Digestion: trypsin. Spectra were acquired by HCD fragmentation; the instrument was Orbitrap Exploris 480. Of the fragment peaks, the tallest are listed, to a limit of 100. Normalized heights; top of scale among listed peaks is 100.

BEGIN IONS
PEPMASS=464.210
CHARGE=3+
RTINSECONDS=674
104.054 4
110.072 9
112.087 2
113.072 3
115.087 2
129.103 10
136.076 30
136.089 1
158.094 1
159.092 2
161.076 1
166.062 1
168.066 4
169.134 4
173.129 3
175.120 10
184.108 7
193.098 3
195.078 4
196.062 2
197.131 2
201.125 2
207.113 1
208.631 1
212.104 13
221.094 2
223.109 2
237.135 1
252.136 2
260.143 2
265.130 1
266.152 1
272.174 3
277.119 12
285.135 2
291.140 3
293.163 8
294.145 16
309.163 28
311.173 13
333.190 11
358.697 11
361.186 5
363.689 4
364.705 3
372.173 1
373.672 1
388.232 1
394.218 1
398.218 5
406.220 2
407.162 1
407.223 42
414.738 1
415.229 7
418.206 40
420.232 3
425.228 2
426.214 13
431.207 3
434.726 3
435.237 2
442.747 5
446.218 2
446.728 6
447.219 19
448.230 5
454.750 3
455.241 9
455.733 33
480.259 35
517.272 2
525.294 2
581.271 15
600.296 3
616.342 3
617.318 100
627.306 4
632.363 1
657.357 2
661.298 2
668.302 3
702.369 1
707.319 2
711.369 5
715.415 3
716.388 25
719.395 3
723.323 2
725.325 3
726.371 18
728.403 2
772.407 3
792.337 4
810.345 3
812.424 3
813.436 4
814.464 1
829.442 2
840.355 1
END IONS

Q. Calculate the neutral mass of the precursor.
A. With 1.00728 as the proton mass, (m/z − 1.00728) × 3 = 1389.608 Da.

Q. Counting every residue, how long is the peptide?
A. It contains 13 residues.

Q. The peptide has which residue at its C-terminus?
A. R (arginine).

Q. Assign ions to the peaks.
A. 175.120 [y1 +R], 361.186 [y3 +GE], 418.206 [y4 +G], 581.271 [y5 +Y], 291.140 [y5^2+], 668.302 [y6 +S], 725.325 [y7 +G], 840.355 [y8 +D], 260.143 [b2 +MK], 723.323 [b7], 810.345 [b8 +S], 158.094 [y1-NH3], 707.319 [y7-H2O], 792.337 [b8-H2O], 104.054 [Imm-M], 112.087 [Imm-R-NH3], 136.076 [Imm-Y]

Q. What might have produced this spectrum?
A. {"MKGYADGSYGGER": "99%"}
Apparently also in the isolation window: NPVHFGTR, charge 2, m/z 464.25; its peaks: 212.104 [b2], 311.173 [b3], 333.190 [y3], 448.230 [b4], 480.259 [y4], 617.318 [y5], 716.388 [y6], 813.436 [y7]